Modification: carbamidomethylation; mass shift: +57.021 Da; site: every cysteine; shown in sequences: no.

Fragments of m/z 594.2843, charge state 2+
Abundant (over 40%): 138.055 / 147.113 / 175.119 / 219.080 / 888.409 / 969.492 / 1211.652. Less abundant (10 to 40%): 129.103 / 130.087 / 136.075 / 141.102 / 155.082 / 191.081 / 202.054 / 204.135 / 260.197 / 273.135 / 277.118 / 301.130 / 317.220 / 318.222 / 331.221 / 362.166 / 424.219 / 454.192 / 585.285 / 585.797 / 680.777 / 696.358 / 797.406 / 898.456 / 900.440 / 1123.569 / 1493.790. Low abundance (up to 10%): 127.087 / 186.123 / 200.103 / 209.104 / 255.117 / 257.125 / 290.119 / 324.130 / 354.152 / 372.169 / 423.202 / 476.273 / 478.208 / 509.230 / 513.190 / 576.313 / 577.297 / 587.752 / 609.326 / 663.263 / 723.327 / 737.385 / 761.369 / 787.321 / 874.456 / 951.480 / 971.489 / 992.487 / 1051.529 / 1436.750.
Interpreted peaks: 129.10 = y1-H2O, 130.09 = y1-NH3, 136.08 = Imm-Y, 147.11 = y1, 155.08 = b2-CH4SO, 219.08 = b2, 260.20 = y2, 290.12 = b3, 476.27 = y4, 585.29 = parent-H2O(2+), 696.36 = y6, 797.41 = y7, 898.46 = y8, 951.48 = y9-H2O, 969.49 = y9
Interpretation: AM(ox)ATTGYSELK (confidence 99%)
Elemental formula: C50H82N12O19S
Theoretical neutral mass: 1186.5540 Da
Precursor mass error: +0.0 ppm
Intensity explained: 35%
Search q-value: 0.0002
Protein match: Oxidoreductase (SRIMR7_22680, A0ABY3Z624)
Residues: 348-358
Organism: Streptomyces rimosus
Neutral mass: 1186.554 Da
Residues whose order the peaks leave open: A1-M2, G6-Y7, S8-E9

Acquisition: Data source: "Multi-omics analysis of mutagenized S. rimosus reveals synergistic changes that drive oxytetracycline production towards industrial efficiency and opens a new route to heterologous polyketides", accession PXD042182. The origin of the sample is Streptomyces rimosus subsp. rimosus. Recorded for this sample: material: cells. Proteins were cut into peptides with trypsin. These spectra were measured on Q Exactive HF. Fragments with a clear isotope pattern were recalculated as singly charged ions.